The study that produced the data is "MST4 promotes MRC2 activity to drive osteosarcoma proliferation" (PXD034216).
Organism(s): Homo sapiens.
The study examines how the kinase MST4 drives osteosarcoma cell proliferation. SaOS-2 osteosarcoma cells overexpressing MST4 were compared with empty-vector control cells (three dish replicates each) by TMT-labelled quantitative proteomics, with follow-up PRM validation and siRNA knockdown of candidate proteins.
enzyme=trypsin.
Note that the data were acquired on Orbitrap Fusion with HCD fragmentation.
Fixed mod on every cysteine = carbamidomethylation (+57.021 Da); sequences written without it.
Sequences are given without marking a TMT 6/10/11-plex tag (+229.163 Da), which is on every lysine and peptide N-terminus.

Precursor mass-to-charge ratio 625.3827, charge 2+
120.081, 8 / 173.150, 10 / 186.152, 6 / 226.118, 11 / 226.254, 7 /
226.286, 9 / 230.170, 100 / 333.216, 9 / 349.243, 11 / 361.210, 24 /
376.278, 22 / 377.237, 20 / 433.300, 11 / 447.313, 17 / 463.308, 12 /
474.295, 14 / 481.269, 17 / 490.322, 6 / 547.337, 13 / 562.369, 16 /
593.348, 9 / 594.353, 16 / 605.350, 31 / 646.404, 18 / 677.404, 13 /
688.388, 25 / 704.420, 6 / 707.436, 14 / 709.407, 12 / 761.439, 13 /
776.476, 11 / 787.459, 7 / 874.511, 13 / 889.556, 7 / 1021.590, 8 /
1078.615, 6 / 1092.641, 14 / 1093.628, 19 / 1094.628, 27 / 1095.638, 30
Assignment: MIVDVSK, near certain, 99%
Elemental formula: C50[13C]8H102N10[15N]2O15S | Precursor error: -0.7 ppm | Observed mass: 1248.751 Da | Order not fixed by the main ion series: none
Matched peaks:
230.17  cleaved tag
333.22  a1+
361.21  b1+
376.28  y1+
463.31  y2+
474.30  b2+
562.37  y3+
677.40  y4+
688.39  b4+
776.48  y5+
787.46  b5+
889.56  y6+